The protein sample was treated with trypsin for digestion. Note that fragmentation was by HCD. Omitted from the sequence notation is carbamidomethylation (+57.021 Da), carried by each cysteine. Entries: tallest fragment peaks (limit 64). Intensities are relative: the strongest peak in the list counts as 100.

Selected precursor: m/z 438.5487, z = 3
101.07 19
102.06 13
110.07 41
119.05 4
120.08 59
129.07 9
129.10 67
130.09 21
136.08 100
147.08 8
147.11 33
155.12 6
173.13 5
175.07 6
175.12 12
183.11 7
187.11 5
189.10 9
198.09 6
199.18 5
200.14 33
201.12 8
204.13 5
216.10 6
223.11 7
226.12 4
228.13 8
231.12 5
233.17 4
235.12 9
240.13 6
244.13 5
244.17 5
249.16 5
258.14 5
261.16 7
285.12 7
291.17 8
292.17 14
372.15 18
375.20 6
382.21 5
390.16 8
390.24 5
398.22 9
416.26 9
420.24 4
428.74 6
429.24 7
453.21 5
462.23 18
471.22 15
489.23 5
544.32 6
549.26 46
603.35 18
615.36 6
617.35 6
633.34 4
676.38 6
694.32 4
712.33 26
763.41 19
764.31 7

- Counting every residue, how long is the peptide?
  12 residues in total.

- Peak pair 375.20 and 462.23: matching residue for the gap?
  Observed 87.03, residue mass 87.03, matched to serine (S).

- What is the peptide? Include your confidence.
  {"SSQSVLYSSNNK": 0.99}

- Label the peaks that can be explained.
  Imm-Q = 101.07, y1-H2O = 129.10, y1-NH3 = 130.09, Imm-Y = 136.08, a2 = 147.08, y1 = 147.11, b2 = 175.07, y4-NH3^2 = 223.11, y2-NH3 = 244.13, y2 = 261.16, b3-H2O = 285.12, b4-H2O = 372.15, y3 = 375.20, b4 = 390.16, y4 = 462.23, b5-H2O = 471.22, b5 = 489.23, y5 = 549.26, y6-H2O = 694.32, y6 = 712.33

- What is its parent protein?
  Immunoglobulin kappa variable 4-1 (IGKV4-1, P06312), residues 45 to 56.

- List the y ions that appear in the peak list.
  y1, y2, y3, y4, y5 and y6.